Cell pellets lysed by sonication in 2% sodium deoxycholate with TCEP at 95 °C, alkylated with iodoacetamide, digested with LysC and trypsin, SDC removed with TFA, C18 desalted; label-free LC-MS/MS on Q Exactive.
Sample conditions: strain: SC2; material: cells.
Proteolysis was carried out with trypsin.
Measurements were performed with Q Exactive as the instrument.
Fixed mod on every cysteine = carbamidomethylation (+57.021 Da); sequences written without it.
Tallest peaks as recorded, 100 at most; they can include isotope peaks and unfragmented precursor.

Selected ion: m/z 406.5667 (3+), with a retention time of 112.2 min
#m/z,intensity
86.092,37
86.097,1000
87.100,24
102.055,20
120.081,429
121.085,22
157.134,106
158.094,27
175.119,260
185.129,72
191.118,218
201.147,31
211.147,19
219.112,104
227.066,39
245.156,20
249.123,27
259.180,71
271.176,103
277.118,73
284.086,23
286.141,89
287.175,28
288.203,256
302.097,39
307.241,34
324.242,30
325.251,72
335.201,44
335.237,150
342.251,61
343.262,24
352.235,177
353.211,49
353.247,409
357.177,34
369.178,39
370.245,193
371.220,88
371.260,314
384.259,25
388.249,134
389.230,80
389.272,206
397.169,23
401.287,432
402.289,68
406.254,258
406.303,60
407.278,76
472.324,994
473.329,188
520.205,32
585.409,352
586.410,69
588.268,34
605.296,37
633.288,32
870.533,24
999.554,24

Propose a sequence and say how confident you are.
AFEDGLLALLR (prob. 99%)

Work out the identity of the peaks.
175.119 [y1]; 288.203 [y2]; 401.287 [y3]; 201.147 [y3^2]; 472.324 [y4]; 585.409 [y5]; 870.533 [y8]; 219.112 [b2]; 520.205 [b5]; 633.288 [b6]; 158.094 [y1-NH3]; 271.176 [y2-NH3]; 384.259 [y3-NH3]; 191.118 [a2]; 605.296 [a6]; 157.134 [internal-LA-CO]; 185.129 [internal-LA]; 249.123 [internal-FE-CO]; 277.118 [internal-FE]; 284.086 [internal-EDG-H2O]; 286.141 [internal-DGL]; 302.097 [internal-EDG]; 86.097 [imm(L/I)]; 102.055 [imm(E)]; 120.081 [imm(F)]; 87.100 [imm(L/I) iso1]; 121.085 [imm(F) iso1]; 402.289 [y3 iso1]; 473.329 [y4 iso1]; 586.410 [y5 iso1]